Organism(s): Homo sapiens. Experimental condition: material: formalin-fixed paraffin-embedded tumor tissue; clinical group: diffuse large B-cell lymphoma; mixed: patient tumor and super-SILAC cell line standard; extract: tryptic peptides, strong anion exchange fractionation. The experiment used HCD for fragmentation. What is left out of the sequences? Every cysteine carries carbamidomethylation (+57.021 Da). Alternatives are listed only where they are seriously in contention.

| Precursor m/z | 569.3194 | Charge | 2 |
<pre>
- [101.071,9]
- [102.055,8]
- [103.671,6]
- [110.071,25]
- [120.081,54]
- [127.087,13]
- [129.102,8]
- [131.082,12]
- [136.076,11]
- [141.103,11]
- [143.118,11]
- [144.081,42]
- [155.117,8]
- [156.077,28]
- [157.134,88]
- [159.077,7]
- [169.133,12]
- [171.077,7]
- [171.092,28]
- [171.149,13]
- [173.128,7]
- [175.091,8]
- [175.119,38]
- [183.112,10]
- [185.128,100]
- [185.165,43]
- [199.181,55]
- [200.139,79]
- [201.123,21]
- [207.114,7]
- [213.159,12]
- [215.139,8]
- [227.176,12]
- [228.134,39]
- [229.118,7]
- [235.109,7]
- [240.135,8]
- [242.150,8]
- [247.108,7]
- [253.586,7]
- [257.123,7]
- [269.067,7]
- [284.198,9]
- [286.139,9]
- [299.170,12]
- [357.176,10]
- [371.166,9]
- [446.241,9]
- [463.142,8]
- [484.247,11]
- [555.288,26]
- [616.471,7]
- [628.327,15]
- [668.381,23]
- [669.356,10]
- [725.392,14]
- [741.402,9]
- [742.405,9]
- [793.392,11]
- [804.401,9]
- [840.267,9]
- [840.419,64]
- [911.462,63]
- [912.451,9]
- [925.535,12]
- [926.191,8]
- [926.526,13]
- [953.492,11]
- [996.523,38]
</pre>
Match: ALLDGLALNTH
Probability: 99%
Calculated mass: 1136.6190 Da | Share of listed intensity explained: 33% | Backbone bonds with an ion: 9 of 10 | From protein: Capping protein, Arp2/3 and myosin-I linker protein 2 (CARMIL2, Q6F5E8) | Residues: 481-491 | Precursor neutral mass: 1136.624 Da
Peak annotations:
m/z 110.071: imm(H)
m/z 156.077: y1
m/z 157.134: a2
m/z 185.128: b2
m/z 242.150: int GLA
m/z 257.123: y2
m/z 286.139: int LDG
m/z 299.170: int ALN
m/z 357.176: int DGLA
m/z 371.166: y3
m/z 484.247: y4
m/z 555.288: y5
m/z 668.381: y6
m/z 725.392: y7
m/z 840.419: y8
m/z 953.492: y9